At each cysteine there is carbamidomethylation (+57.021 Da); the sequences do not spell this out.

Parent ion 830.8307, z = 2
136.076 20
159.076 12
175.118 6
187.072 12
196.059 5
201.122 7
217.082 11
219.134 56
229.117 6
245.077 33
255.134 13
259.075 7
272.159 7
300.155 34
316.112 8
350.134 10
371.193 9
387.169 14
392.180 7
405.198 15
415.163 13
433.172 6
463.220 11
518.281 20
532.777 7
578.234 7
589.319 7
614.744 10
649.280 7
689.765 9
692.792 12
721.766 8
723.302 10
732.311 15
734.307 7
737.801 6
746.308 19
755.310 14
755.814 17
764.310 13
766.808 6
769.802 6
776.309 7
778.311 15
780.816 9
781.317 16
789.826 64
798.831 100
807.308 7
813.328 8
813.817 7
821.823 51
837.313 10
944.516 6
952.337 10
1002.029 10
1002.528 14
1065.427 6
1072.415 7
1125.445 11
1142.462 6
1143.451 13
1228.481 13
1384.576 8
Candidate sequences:
1. EM(+15.99)GVYLDYICSGLS and a calcium ion in place of two protons (+37.947 Da), position not fixed by the fragments | 40%
Precursor neutral mass: 1659.647 Da
Matched peaks:
136.076 20 immonium Y
159.076 12 ?
175.118 6 ?
187.072 12 ?
196.059 5 ?
201.122 7 y2-H2O
217.082 11 ?
219.134 56 y2
229.117 6 ?
245.077 33 ?
255.134 13 ?
259.075 7 b2-H2O
272.159 7 ?
300.155 34 ?
316.112 8 ?
350.134 10 ?
371.193 9 ?
387.169 14 ?
392.180 7 ?
405.198 15 ?
415.163 13 b4-H2O
433.172 6 b4
463.220 11 ?
518.281 20 ?
532.777 7 ?
578.234 7 b5-H2O
589.319 7 ?
614.744 10 ?
649.280 7 ?
689.765 9 ?
692.792 12 ?
721.766 8 ?
723.302 10 ?
732.311 15 ?
734.307 7 ?
737.801 6 ?
746.308 19 ?
755.310 14 ?
755.814 17 ?
764.310 13 ?
766.808 6 ?
769.802 6 ?
776.309 7 ?
778.311 15 ?
780.816 9 ?
781.317 16 ?
789.826 64 ?
798.831 100 parent-CH4SO^2
807.308 7 ?
813.328 8 ?
813.817 7 ?
821.823 51 parent-H2O^2
837.313 10 ?
944.516 6 ?
952.337 10 y8
1002.029 10 ?
1002.528 14 ?
1065.427 6 y9
1072.415 7 ?
1125.445 11 ?
1142.462 6 ?
1143.451 13 ?
1228.481 13 y10
1384.576 8 y12

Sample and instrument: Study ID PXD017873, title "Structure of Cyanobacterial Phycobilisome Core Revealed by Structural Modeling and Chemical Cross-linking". In terms of species, the sample is from Synechocystis sp. PCC 6803 substr. GT-S. Conditions of this sample: treatment: BS3 chemical cross-linking. The sample was digested using trypsin. Which instrument? Q Exactive HF.